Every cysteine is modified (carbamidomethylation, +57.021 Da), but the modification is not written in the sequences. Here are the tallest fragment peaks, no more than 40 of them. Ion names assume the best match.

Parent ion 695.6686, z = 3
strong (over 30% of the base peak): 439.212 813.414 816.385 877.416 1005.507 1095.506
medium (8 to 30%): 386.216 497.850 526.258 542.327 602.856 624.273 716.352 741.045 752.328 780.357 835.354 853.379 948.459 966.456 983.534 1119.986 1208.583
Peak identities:
b11: 1095.506
y7-CH4SO: 813.414
y7: 877.416
y7^2: 439.212
b10: 966.456
y6: 780.357
y6-CH4SO: 716.352
b12: 1208.583
b9: 853.379
b8: 752.328
b6: 624.273
b9-H2O: 835.354
b10-H2O: 948.459
Proposed peptides:
1) ASQEHAGATLELPSEEM(ox)LR (confidence 90%)
Mods: oxidation on M17; Formula: C86H141N25O33S; Calculated mass: 2083.9844 Da; Precursor error: -0.2 ppm; Share of listed intensity explained: 72%; Backbone bonds with an ion: 7 of 18; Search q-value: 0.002; Source protein: (thale cress) hypothetical protein (At3g62810, A0A384KE42); Stretches of unproven order: A1-A6, G7-A8, S14-R19

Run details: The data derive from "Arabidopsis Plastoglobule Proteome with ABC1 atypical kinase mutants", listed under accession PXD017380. organism=Arabidopsis thaliana. The sample: strain: Col-0; time: 2.5 weeks growth; medium: soil, 16 hour photoperiod. Proteolytic enzyme: trypsin. What were the spectra measured on? Q Exactive.